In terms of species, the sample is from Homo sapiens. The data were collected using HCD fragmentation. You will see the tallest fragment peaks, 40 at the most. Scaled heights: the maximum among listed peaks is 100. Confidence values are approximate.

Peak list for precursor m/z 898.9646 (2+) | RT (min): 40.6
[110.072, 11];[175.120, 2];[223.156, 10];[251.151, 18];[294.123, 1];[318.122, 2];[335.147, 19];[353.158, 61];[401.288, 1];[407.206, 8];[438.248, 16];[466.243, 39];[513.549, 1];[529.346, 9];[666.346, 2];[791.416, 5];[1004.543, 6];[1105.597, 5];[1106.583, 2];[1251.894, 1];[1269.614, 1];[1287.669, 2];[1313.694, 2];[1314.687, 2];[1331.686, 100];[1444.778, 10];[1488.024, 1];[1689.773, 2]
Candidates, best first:
1) SQHLPETGTTTDQLLR	near certain
Elemental formula: C75H125N23O28
Monoisotopic mass: 1795.9064 Da
Precursor error: +4.6 ppm
Protein's organism: Homo sapiens
Observed mass: 1795.915 Da
Fragment ions:
[110.072, 11] <imm(H)>;[175.120, 2] <y1>;[223.156, 10] <int HL-CO>;[251.151, 18] <int HL>;[294.123, 1] <?>;[318.122, 2] <?>;[335.147, 19] <b3-H2O>;[353.158, 61] <b3>;[401.288, 1] <y3>;[407.206, 8] <?>;[438.248, 16] <a4>;[466.243, 39] <b4>;[513.549, 1] <?>;[529.346, 9] <y4>;[666.346, 2] <y12++>;[791.416, 5] <y14++>;[1004.543, 6] <y9>;[1105.597, 5] <y10>;[1106.583, 2] <?>;[1251.894, 1] <?>;[1269.614, 1] <?>;[1287.669, 2] <?>;[1313.694, 2] <y12-H2O>;[1314.687, 2] <y12-H2O isotope>;[1331.686, 100] <y12>;[1444.778, 10] <y13>;[1488.024, 1] <?>;[1689.773, 2] <?>